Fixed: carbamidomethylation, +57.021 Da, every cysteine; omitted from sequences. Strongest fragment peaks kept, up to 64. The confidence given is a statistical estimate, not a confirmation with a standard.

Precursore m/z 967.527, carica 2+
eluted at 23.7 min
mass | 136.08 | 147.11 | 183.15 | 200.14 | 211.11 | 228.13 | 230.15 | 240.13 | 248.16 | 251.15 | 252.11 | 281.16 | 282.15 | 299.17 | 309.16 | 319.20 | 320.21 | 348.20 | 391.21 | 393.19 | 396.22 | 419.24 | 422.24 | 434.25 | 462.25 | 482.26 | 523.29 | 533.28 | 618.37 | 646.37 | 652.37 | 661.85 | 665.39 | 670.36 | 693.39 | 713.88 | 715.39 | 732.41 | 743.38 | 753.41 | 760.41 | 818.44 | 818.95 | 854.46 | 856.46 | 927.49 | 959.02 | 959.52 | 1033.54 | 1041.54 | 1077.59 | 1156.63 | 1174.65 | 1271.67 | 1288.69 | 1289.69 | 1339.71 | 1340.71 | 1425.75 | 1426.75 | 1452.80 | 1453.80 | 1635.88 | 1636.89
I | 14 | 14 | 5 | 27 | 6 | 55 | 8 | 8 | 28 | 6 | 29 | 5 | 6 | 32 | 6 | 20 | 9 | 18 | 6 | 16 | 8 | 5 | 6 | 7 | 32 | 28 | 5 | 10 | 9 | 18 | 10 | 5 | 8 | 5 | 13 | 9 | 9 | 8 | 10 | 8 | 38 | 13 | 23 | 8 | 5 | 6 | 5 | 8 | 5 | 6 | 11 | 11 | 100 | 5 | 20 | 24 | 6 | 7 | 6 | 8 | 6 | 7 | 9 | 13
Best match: NLAPLHNPPNLTGIYATK
Probability correct: 0.99
Bond coverage: 14 of 17; Neutral mass: 1933.039 Da
Explained peaks: 1174.65: y11, 228.13: b2, 760.41: b7, 462.25: internal PLHN, 299.17: b3, 252.11: internal HN, 248.16: y2, 482.26: y4, 200.14: a2, 1289.69: y12 isotope, 818.95: y15^2 isotope, 1288.69: y12, 319.20: y3, 646.37: b6, 348.20: internal PLH, 147.11: y1, 136.08: imm(Y), 1636.89: y15 isotope, 818.44: y15^2, 1156.63: y11-H2O, 1077.59: y10, 652.37: y6, 743.38: b7-NH3, 1635.88: y15, 618.37: a6, 732.41: a7, 753.41: y7, 396.22: b4, 1426.75: y13 isotope, 230.15: y2-H2O, 1453.80: b14 isotope, 1340.71: b13 isotope, 211.11: b2-NH3, 282.15: b3-NH3, 309.16: internal NPP, 422.24: internal PPNL, 1339.71: b13, 1452.80: b14, 1425.75: y13, 251.15: internal LH, 670.36: b13^2, 523.29: internal PPNLT, 1271.67: y12-NH3, 281.16: b3-H2O, 419.24: internal APLH

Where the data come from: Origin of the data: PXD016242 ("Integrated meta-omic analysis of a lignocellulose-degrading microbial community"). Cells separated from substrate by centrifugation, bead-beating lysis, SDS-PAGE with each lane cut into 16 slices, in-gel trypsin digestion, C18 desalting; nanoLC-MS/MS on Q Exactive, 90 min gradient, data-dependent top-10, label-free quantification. The sample: organism: SEM1b microbial consortium (Ruminiclostridium thermocellum, Coprothermobacter proteolyticus, Methanothermobacter thermautotrophicus and others); material: cells from culture; medium: spruce cellulose medium; time: 13 h. Cleavage enzyme: trypsin. Peptides were fragmented with HCD and the spectra were recorded on Q Exactive.